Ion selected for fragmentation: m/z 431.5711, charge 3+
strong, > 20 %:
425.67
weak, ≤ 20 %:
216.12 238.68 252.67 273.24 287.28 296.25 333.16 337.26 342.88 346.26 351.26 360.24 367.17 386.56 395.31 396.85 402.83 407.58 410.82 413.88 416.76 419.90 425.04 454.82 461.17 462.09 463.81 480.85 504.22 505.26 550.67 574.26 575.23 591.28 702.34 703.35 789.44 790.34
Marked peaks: 252.67 b2²⁺ | 296.25 b3²⁺ | 333.16 y3 | 351.26 b4-H2O²⁺ | 360.24 b4²⁺ | 367.17 b1 | 395.31 y7²⁺ | 416.76 b5²⁺ | 425.67 parent-H2O³⁺ | 454.82 y8-H2O²⁺ | 461.17 y4 | 462.09 y4 iso1 | 463.81 y8²⁺ | 480.85 b6²⁺ | 504.22 b2 | 505.26 b2 iso1 | 574.26 y5 | 575.23 y5 iso1 | 591.28 b3 | 702.34 y6 | 703.35 y6 iso1 | 789.44 y7 | 790.34 y7 iso1
Shortlist:
* [+229.1629]-HHSQLQGTR (99%)
Calculated monoisotopic mass: 1291.6948 Da
Explained intensity: 84%
Species: Rattus norvegicus
Observed mass: 1291.691 Da
Termini: one end was not made by the enzyme

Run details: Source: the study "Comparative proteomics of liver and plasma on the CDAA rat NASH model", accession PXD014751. The sample was taken from Rattus norvegicus. The proteins had been digested by trypsin. Instrument: Orbitrap Fusion Lumos, CID. Fragment masses are of low resolution, good to about 0.5 m/z.